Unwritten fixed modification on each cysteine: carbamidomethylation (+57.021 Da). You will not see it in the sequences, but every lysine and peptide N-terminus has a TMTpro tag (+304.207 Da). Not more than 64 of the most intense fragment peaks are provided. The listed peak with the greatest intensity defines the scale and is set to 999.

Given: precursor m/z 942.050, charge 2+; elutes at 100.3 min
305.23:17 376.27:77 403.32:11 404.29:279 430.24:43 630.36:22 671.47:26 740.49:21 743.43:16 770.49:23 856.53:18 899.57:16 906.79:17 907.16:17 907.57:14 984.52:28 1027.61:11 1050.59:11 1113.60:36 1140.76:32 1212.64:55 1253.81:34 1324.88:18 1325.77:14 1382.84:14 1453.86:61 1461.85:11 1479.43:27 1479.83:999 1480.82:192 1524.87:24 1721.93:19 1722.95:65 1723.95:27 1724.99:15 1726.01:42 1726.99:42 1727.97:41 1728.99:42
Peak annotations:
430.24  y4
630.36  y6
984.52  y9
1113.60  y10
1212.64  y11
1479.83  y14
740.49  y14^2
404.29  b1
671.47  b4
770.49  b5
899.57  b6
1027.61  b7
1140.76  b8
1253.81  b9
1324.88  b10
1453.86  b11
1524.87  b12
1461.85  y14-18
376.27  a1
1480.82  y14 13C
ID: VPGIVEQLIAEAPSR
Reliability: 0.99
Cleavages seen: 10 of 14 | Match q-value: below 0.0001 | Species: Streptomyces formicae

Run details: The sample was obtained from Streptomyces formicae. Sample details: material: whole-cell biomass; medium: SFM agar; time: 5 days growth. Proteins were cut into peptides with trypsin. The peptide ions were fragmented by CID; the mass spectrometer was Orbitrap Eclipse. Fragments were measured at unit resolution, so match them within 0.5 m/z.